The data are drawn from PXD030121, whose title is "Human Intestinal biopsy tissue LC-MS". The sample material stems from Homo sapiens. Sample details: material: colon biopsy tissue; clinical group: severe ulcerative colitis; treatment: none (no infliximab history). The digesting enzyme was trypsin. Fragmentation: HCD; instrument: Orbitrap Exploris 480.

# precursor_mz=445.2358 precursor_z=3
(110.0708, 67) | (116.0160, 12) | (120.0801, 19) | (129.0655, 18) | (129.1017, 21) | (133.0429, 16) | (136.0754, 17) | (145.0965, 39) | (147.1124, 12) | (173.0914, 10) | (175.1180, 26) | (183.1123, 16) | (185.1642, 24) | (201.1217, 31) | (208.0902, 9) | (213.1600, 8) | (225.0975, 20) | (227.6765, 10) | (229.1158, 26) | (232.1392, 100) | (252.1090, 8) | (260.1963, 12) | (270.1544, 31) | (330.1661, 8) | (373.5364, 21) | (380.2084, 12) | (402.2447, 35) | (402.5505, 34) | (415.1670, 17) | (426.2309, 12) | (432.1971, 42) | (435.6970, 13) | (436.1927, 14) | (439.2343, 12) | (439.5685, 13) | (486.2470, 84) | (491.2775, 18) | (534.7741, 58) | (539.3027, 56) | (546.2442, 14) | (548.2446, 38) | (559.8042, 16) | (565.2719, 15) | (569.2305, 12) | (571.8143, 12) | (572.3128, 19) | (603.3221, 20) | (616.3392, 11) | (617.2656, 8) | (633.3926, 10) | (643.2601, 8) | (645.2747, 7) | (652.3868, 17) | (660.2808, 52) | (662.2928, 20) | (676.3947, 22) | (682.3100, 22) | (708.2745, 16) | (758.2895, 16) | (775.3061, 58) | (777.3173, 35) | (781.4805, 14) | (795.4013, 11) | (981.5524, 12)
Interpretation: GASHSELIHNLR
Match confidence: 99%
Also possible: none in contention
Modifications: none | Molecular formula: C56H92N20O18 | Theoretical neutral mass: 1332.6898 Da | Precursor mass error: -3.2 ppm | Bonds covered: 9 of 11 | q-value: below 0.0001 | Protein match: Protein-L-isoaspartate(D-aspartate) O-methyltransferase (PCMT1, P22061) | Location: 7-18 | Taxon: Homo sapiens | Peptide ends: one end was not made by the enzyme
Identified fragments: 110.0708 = H immonium, 129.0655 = b2, 175.1180 = y1, 270.1544 = y4²⁺, 330.1661 = int(SEL), 373.5364 = y9³⁺, 402.2447 = y3, 402.5505 = y10³⁺, 426.2309 = y11³⁺, 439.2343 = precursor-H2O³⁺, 439.5685 = precursor-H2O³⁺ isotope, 491.2775 = y8²⁺, 539.3027 = y4, 559.8042 = y9²⁺, 569.2305 = b6, 603.3221 = y10²⁺, 652.3868 = y5, 682.3100 = b7, 795.4013 = b8, 981.5524 = y8